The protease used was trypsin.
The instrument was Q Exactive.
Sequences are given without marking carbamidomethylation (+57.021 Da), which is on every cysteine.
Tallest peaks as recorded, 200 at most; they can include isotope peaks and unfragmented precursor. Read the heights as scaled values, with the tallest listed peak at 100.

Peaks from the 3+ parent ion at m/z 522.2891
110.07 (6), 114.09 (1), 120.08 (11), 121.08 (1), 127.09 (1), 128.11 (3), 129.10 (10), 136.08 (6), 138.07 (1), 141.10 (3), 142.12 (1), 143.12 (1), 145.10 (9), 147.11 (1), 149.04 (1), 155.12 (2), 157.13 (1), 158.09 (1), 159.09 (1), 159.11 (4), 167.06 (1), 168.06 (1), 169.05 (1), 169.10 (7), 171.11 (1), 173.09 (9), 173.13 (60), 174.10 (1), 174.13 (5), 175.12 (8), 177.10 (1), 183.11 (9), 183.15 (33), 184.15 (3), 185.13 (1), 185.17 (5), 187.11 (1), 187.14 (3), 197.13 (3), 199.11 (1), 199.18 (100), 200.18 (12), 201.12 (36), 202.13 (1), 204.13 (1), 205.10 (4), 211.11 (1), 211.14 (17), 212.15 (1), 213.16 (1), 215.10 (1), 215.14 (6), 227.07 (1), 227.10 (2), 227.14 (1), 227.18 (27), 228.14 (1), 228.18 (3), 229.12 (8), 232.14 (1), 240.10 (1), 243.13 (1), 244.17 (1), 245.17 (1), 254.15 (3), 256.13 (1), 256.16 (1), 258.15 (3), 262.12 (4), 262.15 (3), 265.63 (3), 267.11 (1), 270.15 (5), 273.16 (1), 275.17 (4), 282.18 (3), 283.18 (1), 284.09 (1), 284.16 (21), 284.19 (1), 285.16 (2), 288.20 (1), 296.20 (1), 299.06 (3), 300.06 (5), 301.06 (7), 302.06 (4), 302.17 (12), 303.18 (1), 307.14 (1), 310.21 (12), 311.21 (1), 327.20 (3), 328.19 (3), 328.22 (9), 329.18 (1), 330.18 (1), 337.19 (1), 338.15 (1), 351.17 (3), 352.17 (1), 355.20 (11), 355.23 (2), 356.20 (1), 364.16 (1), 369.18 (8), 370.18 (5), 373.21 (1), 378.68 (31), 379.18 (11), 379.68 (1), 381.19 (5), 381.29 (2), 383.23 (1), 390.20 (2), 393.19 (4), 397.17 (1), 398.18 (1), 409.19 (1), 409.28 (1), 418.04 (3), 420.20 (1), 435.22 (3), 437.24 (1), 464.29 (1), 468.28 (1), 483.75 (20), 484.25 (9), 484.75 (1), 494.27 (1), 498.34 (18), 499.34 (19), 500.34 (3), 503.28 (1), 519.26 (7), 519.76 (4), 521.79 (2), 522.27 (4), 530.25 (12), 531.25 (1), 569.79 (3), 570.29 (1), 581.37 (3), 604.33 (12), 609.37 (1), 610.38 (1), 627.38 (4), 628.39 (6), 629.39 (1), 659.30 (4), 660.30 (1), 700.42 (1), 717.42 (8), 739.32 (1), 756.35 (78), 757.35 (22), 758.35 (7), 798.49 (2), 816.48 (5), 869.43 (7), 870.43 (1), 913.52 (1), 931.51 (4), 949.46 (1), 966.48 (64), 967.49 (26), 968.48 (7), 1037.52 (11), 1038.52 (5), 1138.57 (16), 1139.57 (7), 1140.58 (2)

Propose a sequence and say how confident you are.
LITVTAPLPEHMSR
Confidence: very high, 99%

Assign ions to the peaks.
110.07 -> imm H, 141.10 -> internal AP-CO, 145.10 -> internal TA-CO, 158.09 -> y1-NH3, 169.10 -> internal AP, 173.09 -> internal TA, 173.13 -> internal TV-CO, 174.10 -> internal TA M+1, 174.13 -> internal TV-CO M+1, 175.12 -> y1, 183.11 -> internal TV-H2O, 183.15 -> internal PL-CO, 184.15 -> internal PL-CO M+1, 187.14 -> internal IT-CO, 197.13 -> internal IT-H2O, 199.11 -> internal PE-CO, 199.18 -> a2, 200.18 -> a2 M+1, 201.12 -> internal TV, 202.13 -> internal TV M+1, 211.14 -> internal PL, 212.15 -> internal PL M+1, 215.14 -> internal IT, 227.10 -> internal PE, 227.18 -> b2, 228.18 -> b2 M+1, 262.15 -> y2, 265.63 -> y4^2+, 267.11 -> internal EH, 270.15 -> internal TAP, 282.18 -> internal APL, 284.16 -> internal TVT-H2O, 285.16 -> internal TVT-H2O M+1, 302.17 -> internal TVT, 303.18 -> internal TVT M+1, 310.21 -> b3-H2O, 311.21 -> b3-H2O M+1, 328.22 -> b3, 364.16 -> internal PEH, 373.21 -> internal TVTA, 378.68 -> y6^2+, 379.18 -> y6^2+ M+1, 379.68 -> y6^2+ M+2, 383.23 -> internal TAPL, 393.19 -> y3, 409.28 -> b4-H2O, 435.22 -> y7^2+, 437.24 -> internal PLPE, 483.75 -> y8^2+, 484.25 -> y8^2+ M+1, 484.75 -> y8^2+ M+2, 519.26 -> y9^2+, 519.76 -> y9^2+ M+1, 530.25 -> y4, 531.25 -> y4 M+1, 569.79 -> y10^2+, 570.29 -> y10^2+ M+1, 581.37 -> b6-H2O, 659.30 -> y5, 660.30 -> y5 M+1, 739.32 -> y6-NH3, 756.35 -> y6, 757.35 -> y6 M+1, 758.35 -> y6 M+2, 869.43 -> y7, 870.43 -> y7 M+1, 949.46 -> y8-NH3, 966.48 -> y8, 967.49 -> y8 M+1, 968.48 -> y8 M+2, 1037.52 -> y9, 1038.52 -> y9 M+1, 1138.57 -> y10, 1139.57 -> y10 M+1, 1140.58 -> y10 M+2
Likely interfering peptide: LDVITLDAGK, 2+, precursor 522.80. Ions: 147.11 -> y1, 204.13 -> y2, 229.12 -> b2, 275.17 -> y3, 328.19 -> b3, 390.20 -> y4, 503.28 -> y5, 604.33 -> y6, 717.42 -> y7, 816.48 -> y8, 931.51 -> y9